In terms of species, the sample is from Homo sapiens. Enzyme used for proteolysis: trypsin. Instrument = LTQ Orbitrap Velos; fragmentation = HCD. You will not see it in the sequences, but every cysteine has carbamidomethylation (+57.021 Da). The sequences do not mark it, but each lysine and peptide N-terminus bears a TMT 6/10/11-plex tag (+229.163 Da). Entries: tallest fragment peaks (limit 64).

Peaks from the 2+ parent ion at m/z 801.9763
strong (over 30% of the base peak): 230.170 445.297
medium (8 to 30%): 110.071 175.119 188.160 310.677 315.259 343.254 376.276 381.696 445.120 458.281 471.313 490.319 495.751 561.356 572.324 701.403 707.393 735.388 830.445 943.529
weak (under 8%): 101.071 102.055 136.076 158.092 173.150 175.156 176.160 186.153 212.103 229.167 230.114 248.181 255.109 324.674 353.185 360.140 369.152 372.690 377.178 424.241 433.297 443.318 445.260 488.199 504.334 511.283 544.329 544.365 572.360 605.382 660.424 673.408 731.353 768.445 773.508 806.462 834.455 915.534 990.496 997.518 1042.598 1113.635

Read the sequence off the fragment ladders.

The precursor m/z of 801.9763 at charge 2+ translates to a neutral mass of 1601.938 Da.

The y ladder begins at 19.018 (water plus a proton) and is read from the C-terminus:
y1 376.276: +357.258 = K(+229.16)
y2 490.319: +114.043 = N
y3 561.356: +71.037 = A
y4 660.424: +99.068 = V
y5 773.508: +113.084 = L/I
Difference between MH+ and the last y ion: 829.44 = a gap that this step does not resolve

The b series goes from the N-terminus, and its starting value is a proton (1.007):
b1 343.254: +342.247 = L/I with the terminal +229.16
b2 471.313: +128.059 = Q
b3 572.360: +101.047 = T
b4 701.403: +129.043 = E
b5 830.445: +129.042 = E
b6 943.529: +113.084 = L/I
b7 1042.598: +99.069 = V
b8 1113.635: +71.037 = A
Delta mass, final b ion to full peptide (MH+ minus water): 471.30 = a mass that would fit K(+229.16) + N

The matched sequence, LQTEELVANK, has a theoretical mass of 1601.939 Da. Note that the steps do not separate L from I.

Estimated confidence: near certain, 99%
Peak assignments: y1+ (376.28), y2+ (490.32), y3+ (561.36), y4+ (660.42), y5+ (773.51), b1+ (343.25), b2+ (471.31), b3+ (572.36), b4+ (701.40), b5+ (830.45), b6+ (943.53), b7+ (1042.60), b8+ (1113.64), y3-NH3+ (544.33), a1+ (315.26), a2+ (443.32), a3+ (544.37), a4+ (673.41), a6+ (915.53), internal TEE (360.14), internal QTEE (488.20), immonium Q (101.07), immonium E (102.06), whole tag (230.17)